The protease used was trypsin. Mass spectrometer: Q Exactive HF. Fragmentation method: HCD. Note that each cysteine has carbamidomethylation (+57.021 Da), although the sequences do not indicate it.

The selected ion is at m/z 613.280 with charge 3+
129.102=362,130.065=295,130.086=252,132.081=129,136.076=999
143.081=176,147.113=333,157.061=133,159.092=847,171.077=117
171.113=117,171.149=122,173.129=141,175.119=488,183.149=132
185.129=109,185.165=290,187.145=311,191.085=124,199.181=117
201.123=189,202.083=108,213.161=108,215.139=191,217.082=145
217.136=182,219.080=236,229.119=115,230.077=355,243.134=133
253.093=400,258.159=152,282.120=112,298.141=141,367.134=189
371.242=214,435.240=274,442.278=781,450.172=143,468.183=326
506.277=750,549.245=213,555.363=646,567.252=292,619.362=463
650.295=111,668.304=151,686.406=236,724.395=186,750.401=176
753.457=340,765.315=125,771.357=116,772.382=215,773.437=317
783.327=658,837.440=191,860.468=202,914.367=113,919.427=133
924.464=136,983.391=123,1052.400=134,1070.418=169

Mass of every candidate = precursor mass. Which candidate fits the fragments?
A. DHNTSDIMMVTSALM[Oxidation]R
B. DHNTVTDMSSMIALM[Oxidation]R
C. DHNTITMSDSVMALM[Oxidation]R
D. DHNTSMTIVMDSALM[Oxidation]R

B, which is DHNTVTDMSSMIALM[Oxidation]R.

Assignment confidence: confident
Interpreted peaks: 175.119 (y1); 435.240 (y3); 506.277 (y4); 619.362 (y5); 750.401 (y6); 837.440 (y7); 924.464 (y8); 253.093 (b2); 367.134 (b3); 468.183 (b4); 567.252 (b5); 668.304 (b6); 783.327 (b7); 914.367 (b8); 371.242 (y3-CH4SO); 442.278 (y4-CH4SO); 555.363 (y5-CH4SO); 686.406 (y6-CH4SO); 773.437 (y7-CH4SO); 860.468 (y8-CH4SO); 450.172 (b4-H2O); 549.245 (b5-H2O); 650.295 (b6-H2O); 765.315 (b7-H2O); 983.391 (b9-H2O); 1070.418 (b10-H2O)